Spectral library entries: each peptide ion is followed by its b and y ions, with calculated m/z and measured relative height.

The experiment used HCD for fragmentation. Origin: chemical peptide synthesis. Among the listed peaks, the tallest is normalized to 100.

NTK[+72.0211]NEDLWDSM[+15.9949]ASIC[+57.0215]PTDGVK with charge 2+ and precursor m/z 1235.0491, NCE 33
  [147.113, 13] (y1)
  [303.203, 29] (y3)
  [416.214, 38] (b3)
  [418.230, 18] (y4)
  [530.257, 8] (b4)
  [616.330, 100] (y6)
  [659.299, 9] (b5)
  [774.326, 9] (b6)

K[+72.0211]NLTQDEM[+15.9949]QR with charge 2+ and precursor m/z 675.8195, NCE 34
  [175.119, 32] (y1)
  [303.178, 9] (y2)
  [315.166, 100] (b2)
  [329.182, 3] (b5^2)
  [428.250, 42] (b3)
  [450.213, 10] (y3)
  [529.298, 5] (b4)
  [579.255, 22] (y4)
  [657.357, 2] (b5)
  [694.282, 28] (y5)
  [822.341, 36] (y6)
  [923.389, 67] (y7)
  [1036.473, 46] (y8)
  [1150.516, 19] (y9)

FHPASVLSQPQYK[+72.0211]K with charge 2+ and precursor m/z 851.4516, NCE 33
  [147.113, 6] (y1)
  [285.135, 100] (b2)
  [347.229, 12] (y2)
  [510.292, 9] (y3)
  [735.404, 49] (y5)
  [950.494, 17] (y7)
  [967.500, 7] (b9)
  [1063.578, 10] (y8)
  [1417.769, 54] (y12)

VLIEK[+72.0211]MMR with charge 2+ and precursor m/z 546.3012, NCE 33
  [175.119, 28] (y1)
  [213.160, 30] (b2)
  [306.159, 7] (y2)
  [319.162, 2] (y4^2)
  [437.200, 8] (y3)
  [440.225, 3] (y6^2)
  [637.316, 26] (y4)
  [766.359, 57] (y5)
  [879.443, 100] (y6)
  [992.527, 18] (y7)

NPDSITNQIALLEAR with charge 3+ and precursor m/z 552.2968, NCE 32
  [175.119, 14] (y1)
  [188.103, 1] (y3^2)
  [212.103, 5] (b2)
  [244.645, 1] (y4^2)
  [246.156, 25] (y2)
  [301.187, 3] (y5^2)
  [327.130, 5] (b3)
  [375.199, 14] (y3)
  [393.248, 1] (y7^2)
  [414.162, 8] (b4)
  [488.283, 29] (y4)
  [527.246, 10] (b5)
  [564.822, 1] (y10^2)
  [601.367, 37] (y5)
  [628.294, 12] (b6)
  [672.404, 100] (y6)
  [742.337, 5] (b7)
  [785.488, 14] (y7)
  [870.395, 16] (b8)
  [983.479, 1] (b9)
  [1027.589, 1] (y9)
  [1054.516, 1] (b10)
  [1167.600, 1] (b11)

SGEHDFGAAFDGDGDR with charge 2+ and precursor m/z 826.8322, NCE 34
  [145.061, 6] (b2)
  [175.119, 91] (y1)
  [274.103, 4] (b3)
  [290.146, 5] (y2)
  [347.167, 100] (y3)
  [411.162, 34] (b4)
  [462.194, 5] (y4)
  [462.196, 5] (y9^2)
  [519.216, 92] (y5)
  [526.189, 63] (b5)
  [564.241, 4] (y11^2)
  [596.239, 4] (b12^2)
  [634.243, 14] (y6)
  [673.258, 17] (b6)
  [690.284, 7] (y13^2)
  [730.279, 10] (b7)
  [781.311, 15] (y7)
  [783.316, 7] (y15^2)
  [801.316, 10] (b8)
  [852.348, 25] (y8)
  [872.353, 7] (b9)
  [923.385, 14] (y9)
  [980.407, 47] (y10)
  [1127.475, 37] (y11)
  [1242.502, 26] (y12)

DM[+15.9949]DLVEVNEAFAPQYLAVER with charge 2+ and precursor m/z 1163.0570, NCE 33
  [175.119, 52] (y1)
  [263.070, 36] (b2)
  [378.097, 81] (b3)
  [975.526, 100] (y8)
  [1046.563, 57] (y9)
  [1193.631, 42] (y10)
  [1264.668, 56] (y11)
  [1507.754, 62] (y13)
  [1735.865, 39] (y15)

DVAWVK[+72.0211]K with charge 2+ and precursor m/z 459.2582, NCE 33
  [147.113, 27] (y1)
  [215.103, 29] (b2)
  [286.140, 4] (b3)
  [347.229, 100] (y2)
  [446.297, 31] (y3)
  [632.377, 16] (y4)
  [703.414, 29] (y5)